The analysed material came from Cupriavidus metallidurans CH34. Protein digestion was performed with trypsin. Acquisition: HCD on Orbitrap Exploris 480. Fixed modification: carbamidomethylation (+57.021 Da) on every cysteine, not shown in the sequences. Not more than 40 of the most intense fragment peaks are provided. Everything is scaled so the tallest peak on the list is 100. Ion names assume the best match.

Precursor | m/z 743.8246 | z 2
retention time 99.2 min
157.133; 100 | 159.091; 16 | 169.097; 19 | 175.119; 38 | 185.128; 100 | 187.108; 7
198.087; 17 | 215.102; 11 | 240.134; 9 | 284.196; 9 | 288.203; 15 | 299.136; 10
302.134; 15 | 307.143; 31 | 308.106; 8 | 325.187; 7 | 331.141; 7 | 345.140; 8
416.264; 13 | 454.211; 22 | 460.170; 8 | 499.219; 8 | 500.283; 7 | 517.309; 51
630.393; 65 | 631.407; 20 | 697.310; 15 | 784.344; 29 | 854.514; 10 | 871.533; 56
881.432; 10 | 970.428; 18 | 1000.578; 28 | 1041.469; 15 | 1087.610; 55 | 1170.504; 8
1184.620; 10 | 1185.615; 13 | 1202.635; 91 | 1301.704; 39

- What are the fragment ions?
  m/z 159.091: immonium W
m/z 198.087: b3-H2O
m/z 299.136: b4-H2O
m/z 307.143: y2
m/z 454.211: y3
m/z 499.219: b6-H2O
m/z 697.310: y5
m/z 784.344: y6
m/z 970.428: y7
m/z 1041.469: y8
m/z 1170.504: y9

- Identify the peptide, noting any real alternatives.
  GSATEAWSGWFCK
ID confidence: 99%
Probably co-isolated: ALVDSEQIITQLR (2+, m/z 743.42): y1 175.119, b2 185.128, b3 284.196, y2 288.203, y3 416.264, y4 517.309, y5 630.393, y7 871.533, y8 1000.578, y9 1087.610, y10 1202.635, y11 1301.704